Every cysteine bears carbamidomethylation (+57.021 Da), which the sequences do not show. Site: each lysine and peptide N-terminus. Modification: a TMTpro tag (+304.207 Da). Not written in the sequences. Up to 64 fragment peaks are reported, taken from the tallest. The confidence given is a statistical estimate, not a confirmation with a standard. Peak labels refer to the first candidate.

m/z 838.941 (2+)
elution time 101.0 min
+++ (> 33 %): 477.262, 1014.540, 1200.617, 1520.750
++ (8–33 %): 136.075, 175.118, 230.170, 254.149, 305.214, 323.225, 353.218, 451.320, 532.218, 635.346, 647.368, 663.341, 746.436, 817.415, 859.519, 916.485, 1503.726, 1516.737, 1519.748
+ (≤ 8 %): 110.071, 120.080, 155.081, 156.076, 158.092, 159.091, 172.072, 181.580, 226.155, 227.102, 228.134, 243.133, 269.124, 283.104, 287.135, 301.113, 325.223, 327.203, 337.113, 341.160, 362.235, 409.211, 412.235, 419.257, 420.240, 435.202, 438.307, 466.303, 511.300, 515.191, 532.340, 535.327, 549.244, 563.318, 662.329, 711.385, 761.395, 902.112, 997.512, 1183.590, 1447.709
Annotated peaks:
| m/z | ion |
|---|---|
| 155.081 | PG internal |
| 158.092 | y1-NH3 |
| 159.091 | W immonium |
| 175.118 | y1 |
| 228.134 | LN internal |
| 254.149 | PGV internal |
| 287.135 | y2-NH3 |
| 305.214 | intact tag |
| 327.203 | VLN internal |
| 341.160 | WPG internal |
| 353.218 | PGVV internal |
| 362.235 | b1 |
| 435.202 | y3 |
| 466.303 | PGVVL internal |
| 477.262 | b2 |
| 532.218 | y4-NH3 |
| 549.244 | y4 |
| 635.346 | a3 |
| 662.329 | y5 |
| 663.341 | b3 |
| 761.395 | y6 |
| 817.415 | b5 |
| 916.485 | b6 |
| 997.512 | y9-NH3 |
| 1014.540 | y9 |
| 1183.590 | y10-NH3 |
| 1200.617 | y10 |
Suggested sequence: GDWPGVVLNMER
Confidence: 99%
Elemental formula: C68[13C]7H118N18[15N]2O21S | Share of listed intensity explained: 55% | Protein match: Prolyl 3-hydroxylase 1 (P3h1, Q3V1T4) | Taxon: Mus musculus | Precursor neutral mass: 1675.867 Da | Stretches of unproven order: P4-G5, M10-E11

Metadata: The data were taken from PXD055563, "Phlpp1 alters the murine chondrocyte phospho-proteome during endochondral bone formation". The sample was prepared from Mus musculus. Recorded for this sample: material: chondrocytes; extract: total protein (unenriched); fraction: 05. Digestion enzyme: trypsin. Recorded on Orbitrap Fusion Lumos.